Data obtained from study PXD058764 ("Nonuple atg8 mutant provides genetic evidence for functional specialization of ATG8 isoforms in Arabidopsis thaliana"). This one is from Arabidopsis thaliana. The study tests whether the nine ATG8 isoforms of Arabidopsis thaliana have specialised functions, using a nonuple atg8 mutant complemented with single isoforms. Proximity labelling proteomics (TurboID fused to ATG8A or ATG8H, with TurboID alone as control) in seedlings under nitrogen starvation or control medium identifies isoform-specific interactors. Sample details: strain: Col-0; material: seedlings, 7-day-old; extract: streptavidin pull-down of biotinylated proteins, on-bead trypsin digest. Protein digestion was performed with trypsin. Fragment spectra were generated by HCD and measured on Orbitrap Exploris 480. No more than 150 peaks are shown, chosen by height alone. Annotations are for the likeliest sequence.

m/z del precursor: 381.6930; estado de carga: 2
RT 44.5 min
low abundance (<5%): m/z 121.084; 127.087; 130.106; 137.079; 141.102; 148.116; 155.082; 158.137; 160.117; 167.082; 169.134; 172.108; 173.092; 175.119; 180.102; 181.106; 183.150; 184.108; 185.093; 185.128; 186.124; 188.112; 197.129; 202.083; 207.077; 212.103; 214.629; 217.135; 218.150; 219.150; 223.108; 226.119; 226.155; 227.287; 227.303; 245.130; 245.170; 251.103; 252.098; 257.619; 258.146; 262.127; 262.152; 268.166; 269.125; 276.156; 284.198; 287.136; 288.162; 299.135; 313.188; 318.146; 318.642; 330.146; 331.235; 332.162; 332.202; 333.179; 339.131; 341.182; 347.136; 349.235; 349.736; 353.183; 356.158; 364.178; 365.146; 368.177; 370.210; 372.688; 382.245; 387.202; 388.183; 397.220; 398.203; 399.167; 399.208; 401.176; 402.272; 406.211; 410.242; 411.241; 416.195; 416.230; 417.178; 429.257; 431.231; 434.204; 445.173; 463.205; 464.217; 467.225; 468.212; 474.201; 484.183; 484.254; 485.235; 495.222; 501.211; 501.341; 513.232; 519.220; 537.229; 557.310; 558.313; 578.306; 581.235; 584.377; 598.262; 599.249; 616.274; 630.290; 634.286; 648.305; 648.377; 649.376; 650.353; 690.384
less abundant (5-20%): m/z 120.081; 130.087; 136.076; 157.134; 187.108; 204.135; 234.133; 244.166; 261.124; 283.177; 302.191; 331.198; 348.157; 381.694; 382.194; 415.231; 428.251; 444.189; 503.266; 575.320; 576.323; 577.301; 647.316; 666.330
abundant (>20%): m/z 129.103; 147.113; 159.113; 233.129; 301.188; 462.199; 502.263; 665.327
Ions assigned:
- internal-PG-CO, 127.087
- y1-H2O, 129.103
- y1-NH3, 130.087
- y1-H2O M+1, 130.106
- Y immonium, 136.076
- Y immonium M+1, 137.079
- y1, 147.113
- y1 M+1, 148.116
- internal-PG, 155.082
- internal-NP-CO, 184.108
- y2-H2O, 186.124
- y2-NH3, 187.108
- y2-NH3 M+1, 188.112
- internal-SN, 202.083
- y2, 204.135
- internal-NP, 212.103
- internal-YS-CO, 223.108
- a2, 233.129
- a2 M+1, 234.133
- internal-YS, 251.103
- b2, 261.124
- b2 M+1, 262.127
- internal-NPG, 269.125
- y3-H2O, 283.177
- internal-SNP, 299.135
- y3, 301.188
- y3 M+1, 302.191
- b3-H2O, 330.146
- internal-YSN-H2O, 347.136
- b3, 348.157
- internal-SNPG, 356.158
- internal-YSN, 365.146
- prec-H2O^2, 372.688
- prec^2, 381.694
- prec^2 M+1, 382.194
- y4-H2O, 397.220
- y4-NH3, 398.203
- y4-NH3 M+1, 399.208
- y4, 415.231
- y4 M+1, 416.230
- a4, 434.204
- b4-H2O, 444.189
- b4-NH3, 445.173
- b4, 462.199
- b4 M+1, 463.205
- y5-H2O, 484.254
- y5-NH3, 485.235
- y5, 502.263
- y5 M+1, 503.266
- b6-H2O, 598.262
- b6-NH3, 599.249
- b6, 616.274
- y6-H2O, 647.316
- y6-NH3, 648.305
- y6, 665.327
- y6 M+1, 666.330
Best match: PYSNPGK - 99%
Mods: none
Chemical formula: C34H51N9O11
Calculated mass: 761.3708 Da
Intensity explained: 68%
Cleavages seen: 6 of 6
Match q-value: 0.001
Cleavage: one end was not made by the enzyme
Stretches of unproven order: none